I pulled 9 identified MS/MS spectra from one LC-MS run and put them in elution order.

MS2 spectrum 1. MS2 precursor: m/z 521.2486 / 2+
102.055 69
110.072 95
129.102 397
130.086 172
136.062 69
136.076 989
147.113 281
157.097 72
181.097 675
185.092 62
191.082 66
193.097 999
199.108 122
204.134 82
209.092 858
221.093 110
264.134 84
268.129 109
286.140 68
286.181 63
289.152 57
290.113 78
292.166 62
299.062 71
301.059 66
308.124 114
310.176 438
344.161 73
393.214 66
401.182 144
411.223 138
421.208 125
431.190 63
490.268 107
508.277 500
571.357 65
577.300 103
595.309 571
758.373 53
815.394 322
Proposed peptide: EPGYSPTYK
Probability correct: 99%
Formula: C48H68N10O16 | Precursor mass error: +1.1 ppm
Peak labels:
147.113 y1 +K
310.176 y2 +Y
411.223 y3 +T
508.277 y4 +P
595.309 y5 +S
758.373 y6 +Y
815.394 y7 +G
129.102 y1-18
130.086 y1-17
292.166 y2-18
393.214 y3-18
490.268 y4-18
577.300 y5-18
289.152 y5-18^2
209.092 b2-18
102.055 a1
199.108 a2
157.097 int SP-28
185.092 int SP
193.097 int GY-28
221.093 int GY
268.129 int SPT-18
286.140 int SPT
290.113 int GYS-18
308.124 int GYS
136.076 imm(Y)

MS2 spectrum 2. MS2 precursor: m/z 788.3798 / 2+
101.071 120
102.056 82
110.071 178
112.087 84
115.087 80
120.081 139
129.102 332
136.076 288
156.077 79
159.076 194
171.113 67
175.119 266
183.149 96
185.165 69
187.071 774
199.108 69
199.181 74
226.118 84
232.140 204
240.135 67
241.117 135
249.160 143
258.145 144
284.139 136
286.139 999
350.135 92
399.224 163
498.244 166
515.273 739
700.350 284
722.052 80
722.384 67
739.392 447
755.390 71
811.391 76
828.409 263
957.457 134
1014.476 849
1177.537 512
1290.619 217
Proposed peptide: DAVLYGEQGQPWGR
Probability correct: 99%
Formula: C70H102N20O22 | Precursor mass error: -1.7 ppm
Peak labels:
175.119 y1 +R
232.140 y2 +G
515.273 y4 +PW
700.350 y6 +GQ
828.409 y7 +Q
957.457 y8 +E
1014.476 y9 +G
1177.537 y10 +Y
1290.619 y11 +L
187.071 b2 +DA
286.139 b3 +V
399.224 b4 +L
498.244 y4-17
811.391 y7-17
159.076 a2
258.145 a3
171.113 int AV
226.118 int QP
284.139 int PW
350.135 int YGE
101.071 imm(Q)
102.056 imm(E)
112.087 imm(R-17)
136.076 imm(Y)

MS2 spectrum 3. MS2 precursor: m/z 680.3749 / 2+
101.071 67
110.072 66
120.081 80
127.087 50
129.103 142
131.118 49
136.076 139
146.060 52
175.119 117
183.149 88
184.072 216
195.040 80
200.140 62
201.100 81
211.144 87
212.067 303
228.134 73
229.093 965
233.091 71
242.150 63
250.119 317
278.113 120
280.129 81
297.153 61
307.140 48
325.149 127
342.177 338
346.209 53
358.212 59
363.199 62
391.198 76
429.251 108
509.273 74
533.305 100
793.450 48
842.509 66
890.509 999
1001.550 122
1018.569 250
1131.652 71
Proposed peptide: NNIQPIFAVTSR
Probability correct: 99%
Formula: C60H98N18O18 | Precursor mass error: +3.4 ppm
Peak labels:
175.119 y1 +R
363.199 y3 +TS
533.305 y5 +AV
793.450 y7 +IF
890.509 y8 +P
1018.569 y9 +Q
1131.652 y10 +I
229.093 b2 +NN
342.177 b3 +I
1001.550 y9-17
212.067 b2-17
325.149 b3-17
201.100 a2
183.149 int PI-28
200.140 int NI-28
211.144 int PI
228.134 int NI
242.150 int IQ
358.212 int PIF
429.251 int PIFA
101.071 imm(Q)
120.081 imm(F)

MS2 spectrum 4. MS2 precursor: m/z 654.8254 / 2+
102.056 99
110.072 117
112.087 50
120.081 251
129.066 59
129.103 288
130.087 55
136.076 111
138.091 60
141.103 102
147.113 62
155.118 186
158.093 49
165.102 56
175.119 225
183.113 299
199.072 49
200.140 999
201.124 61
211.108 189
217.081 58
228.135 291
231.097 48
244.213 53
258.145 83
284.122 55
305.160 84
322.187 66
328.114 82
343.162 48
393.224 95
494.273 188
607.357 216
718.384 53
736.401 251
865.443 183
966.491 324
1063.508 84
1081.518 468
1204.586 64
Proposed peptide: NLDTEELTAFR
Probability correct: 99%
Formula: C56H89N15O21 | Precursor mass error: +0.4 ppm
Peak labels:
175.119 y1 +R
322.187 y2 +F
393.224 y3 +A
494.273 y4 +T
607.357 y5 +L
736.401 y6 +E
865.443 y7 +E
966.491 y8 +T
1081.518 y9 +D
228.135 b2 +NL
343.162 b3 +D
158.093 y1-17
305.160 y2-17
718.384 y6-18
1063.508 y9-18
211.108 b2-17
200.140 a2
199.072 int DT-18
217.081 int DT
231.097 int TE
102.056 imm(E)
112.087 imm(R-17)
120.081 imm(F)

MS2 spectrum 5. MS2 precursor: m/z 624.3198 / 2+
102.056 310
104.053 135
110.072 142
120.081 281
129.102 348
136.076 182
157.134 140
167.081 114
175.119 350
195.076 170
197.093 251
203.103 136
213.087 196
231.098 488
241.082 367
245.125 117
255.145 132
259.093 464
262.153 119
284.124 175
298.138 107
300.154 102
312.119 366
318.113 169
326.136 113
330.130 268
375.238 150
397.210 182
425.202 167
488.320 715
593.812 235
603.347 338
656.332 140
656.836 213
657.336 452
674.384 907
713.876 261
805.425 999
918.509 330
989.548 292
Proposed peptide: EEALMADILSR
Probability correct: 99%
Formula: C52H90N14O19S | Precursor mass error: +1.8 ppm
Peak labels:
175.119 y1 +R
262.153 y2 +S
375.238 y3 +L
488.320 y4 +I
603.347 y5 +D
674.384 y6 +A
805.425 y7 +M
918.509 y8 +L
989.548 y9 +A
259.093 b2 +EE
330.130 b3 +A
245.125 y2-17
241.082 b2-18
312.119 b3-18
425.202 b4-18
102.056 a1
231.098 a2
300.154 int ADI
318.113 int MAD
104.053 imm(M)

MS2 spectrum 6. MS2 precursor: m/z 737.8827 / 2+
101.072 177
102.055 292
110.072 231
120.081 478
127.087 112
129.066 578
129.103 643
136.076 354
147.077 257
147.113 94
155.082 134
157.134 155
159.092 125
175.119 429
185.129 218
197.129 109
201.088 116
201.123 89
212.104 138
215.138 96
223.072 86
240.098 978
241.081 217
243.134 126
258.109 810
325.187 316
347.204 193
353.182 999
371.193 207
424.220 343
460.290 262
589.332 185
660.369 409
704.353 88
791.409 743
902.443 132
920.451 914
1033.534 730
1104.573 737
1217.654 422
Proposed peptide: EQLALEMAELTAR
Probability correct: 99%
Formula: C62H107N17O22S | Precursor mass error: +0.8 ppm
Peak labels:
175.119 y1 +R
347.204 y3 +TA
460.290 y4 +L
589.332 y5 +E
660.369 y6 +A
791.409 y7 +M
920.451 y8 +E
1033.534 y9 +L
1104.573 y10 +A
1217.654 y11 +L
258.109 b2 +EQ
371.193 b3 +L
902.443 y8-18
240.098 b2-18
241.081 b2-17
353.182 b3-18
424.220 b4-18
102.055 a1
157.134 int LA-28
185.129 int LA
197.129 int LT-18
201.088 int AE
215.138 int LT
243.134 int LE
101.072 imm(Q)

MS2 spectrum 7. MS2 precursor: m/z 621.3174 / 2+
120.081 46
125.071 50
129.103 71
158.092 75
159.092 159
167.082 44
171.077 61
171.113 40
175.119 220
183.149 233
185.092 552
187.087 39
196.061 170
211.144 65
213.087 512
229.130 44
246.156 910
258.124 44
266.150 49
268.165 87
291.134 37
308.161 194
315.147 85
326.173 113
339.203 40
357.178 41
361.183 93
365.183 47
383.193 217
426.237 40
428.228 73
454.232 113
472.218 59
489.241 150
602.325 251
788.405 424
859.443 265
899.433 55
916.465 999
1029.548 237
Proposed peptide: DPLGAWLQDAR
Probability correct: 99%
Formula: C55H84N16O17 | Precursor mass error: +0.2 ppm
Peak labels:
175.119 y1 +R
246.156 y2 +A
361.183 y3 +D
489.241 y4 +Q
602.325 y5 +L
788.405 y6 +W
859.443 y7 +A
916.465 y8 +G
1029.548 y9 +L
213.087 b2 +DP
326.173 b3 +L
383.193 b4 +G
454.232 b5 +A
158.092 y1-17
229.130 y2-17
472.218 y4-17
899.433 y8-17
308.161 b3-18
365.183 b4-18
185.092 a2
426.237 a5
171.113 int LG
183.149 int PL-28
211.144 int PL
258.124 int AW
268.165 int PLG
315.147 int GAW
339.203 int PLGA
357.178 int LQD
428.228 int WLQ
159.092 imm(W)

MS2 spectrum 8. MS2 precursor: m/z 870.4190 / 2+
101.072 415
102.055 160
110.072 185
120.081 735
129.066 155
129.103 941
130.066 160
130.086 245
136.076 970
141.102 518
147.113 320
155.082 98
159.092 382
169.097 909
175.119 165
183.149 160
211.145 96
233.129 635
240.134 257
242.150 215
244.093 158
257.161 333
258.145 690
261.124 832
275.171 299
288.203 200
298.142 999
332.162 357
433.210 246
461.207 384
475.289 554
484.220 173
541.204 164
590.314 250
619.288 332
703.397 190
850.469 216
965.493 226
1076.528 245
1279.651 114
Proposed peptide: YPAEWQDFLDSLQK
Probability correct: 99%
Formula: C81H114N18O25 | Precursor mass error: +1.8 ppm
Peak labels:
147.113 y1 +K
275.171 y2 +Q
475.289 y4 +SL
590.314 y5 +D
703.397 y6 +L
850.469 y7 +F
965.493 y8 +D
1279.651 y10 +WQ
261.124 b2 +YP
332.162 b3 +A
461.207 b4 +E
129.103 y1-18
130.086 y1-17
257.161 y2-18
258.145 y2-17
1076.528 y9-17
233.129 a2
433.210 a4
141.102 int PA-28
169.097 int PA
242.150 int LQ
244.093 int QD
298.142 int PAE
484.220 int PAEW
101.072 imm(Q)
102.055 imm(E)
120.081 imm(F)
136.076 imm(Y)
159.092 imm(W)

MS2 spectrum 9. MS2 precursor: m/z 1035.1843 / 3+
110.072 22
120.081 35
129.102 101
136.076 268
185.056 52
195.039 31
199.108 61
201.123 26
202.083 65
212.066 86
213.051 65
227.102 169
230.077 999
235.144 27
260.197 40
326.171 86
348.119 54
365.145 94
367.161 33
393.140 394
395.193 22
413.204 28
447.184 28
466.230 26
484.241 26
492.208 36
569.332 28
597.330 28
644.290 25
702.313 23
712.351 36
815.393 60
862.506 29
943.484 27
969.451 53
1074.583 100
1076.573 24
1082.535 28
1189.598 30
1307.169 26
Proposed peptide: DNYVPEVSALDQEIIEVDPDTKEMLKL
Probability correct: 90%
Formula: C136H219N31O49S | Precursor mass error: -0.3 ppm
Peak labels:
260.197 y2 +KL
862.506 y7
1074.583 y9 +PD
230.077 b2 +DN
393.140 b3 +Y
492.208 b4 +V
212.066 b2-18
213.051 b2-17
202.083 a2
365.145 a3
199.108 int PE-28
227.102 int PE
326.171 int VPE
413.204 int PEVS
484.241 int PEVSA
702.313 int PDTKEM
136.076 imm(Y)

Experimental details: Organism: Homo sapiens. Experimental condition: material: primary macrophages; treatment: uninfected; time: 6 h; extract: phosphopeptide enrichment (iron affinity); method: Q Exactive positive DDA top10 HCD, 110 min gradient. Fragmentation method: HCD.